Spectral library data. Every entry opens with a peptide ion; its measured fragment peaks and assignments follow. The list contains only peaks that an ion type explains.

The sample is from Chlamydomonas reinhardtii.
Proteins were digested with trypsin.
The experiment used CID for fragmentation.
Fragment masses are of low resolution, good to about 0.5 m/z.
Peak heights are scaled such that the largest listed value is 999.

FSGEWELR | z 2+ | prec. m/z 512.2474
[207.17 147] a2
[235.16 198] b2
[288.35 107] y2
[393.26 84] a4
[417.30 174] y3
[421.20 219] b4
[503.37 647] precursor-H2O^2
[603.36 531] y4
[604.35 171] y4+i
[607.20 88] b5
[718.24 324] b6-H2O
[719.05 178] b6-H2O+i
[732.43 98] y5
[789.37 999] y6
[790.35 391] y6+i
[876.38 249] y7
[877.37 131] y7+i
Probability: 99%

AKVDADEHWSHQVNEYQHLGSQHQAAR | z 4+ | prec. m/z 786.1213
[710.49 41] y6
[848.37 137] b8-H2O or y21^3
[854.45 172] y8
[855.43 65] y8+i
[910.29 138] y23^3
[942.76 84] b24^3 or y24-H2O^3
[948.60 347] y24^3
[967.51 70] y9
[981.83 999] y25^3
[1019.76 91] b17^2
[1104.58 32] y10
Probability: 99%

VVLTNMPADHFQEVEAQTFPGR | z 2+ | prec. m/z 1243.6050
[658.41 92] b6
[776.32 247] y7
[905.51 300] y8
[980.64 199] y17^2
[1004.58 192] y9
[1037.69 99] y18^2
[1088.08 235] y19^2
[1133.70 209] y10
[1134.60 90] y10+i
[1144.67 343] y20^2
[1225.74 748] b11
[1226.64 272] b11+i
[1261.71 144] y11
[1353.78 117] b12
[1354.84 92] b12+i
[1408.71 307] y12
[1409.66 147] y12+i
[1482.77 218] b13
[1545.80 553] y13
[1546.76 219] y13+i
[1581.89 160] b14
[1582.82 91] b14+i
[1660.77 206] y14
[1710.91 172] b15
[1711.86 140] b15+i
[1731.85 91] y15
[1781.87 115] b16
[1782.79 89] b16+i
[1828.92 999] y16
[1829.88 535] y16+i
[1909.92 105] b17
[1959.95 90] y17
Probability: 99%

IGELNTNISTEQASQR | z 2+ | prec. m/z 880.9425
[390.18 98] y3
[461.22 110] y4
[589.28 164] y5
[610.36 66] b6-H2O
[611.31 71] b6-NH3
[718.40 167] y6
[725.35 123] b7-NH3
[726.41 62] b7-NH3+i
[731.58 94] y13^2
[742.43 64] b7
[819.43 184] y7
[824.51 57] y15^2
[827.50 65] a8
[837.49 113] b8-H2O
[838.43 245] b8-NH3
[839.46 133] b8-NH3+i
[855.52 265] b8
[856.53 108] b8+i
[871.73 303] precursor-H2O^2
[906.41 999] y8
[907.41 438] y8+i
[924.46 56] b9-H2O
[1019.51 238] y9
[1020.46 128] y9+i
[1116.54 60] y10-NH3
[1133.59 238] y10
[1134.58 140] y10+i
[1234.68 216] y11
[1235.66 129] y11+i
[1331.72 59] y12-NH3
[1348.67 222] y12
[1349.66 128] y12+i
[1354.66 60] b13-NH3
Probability: 99%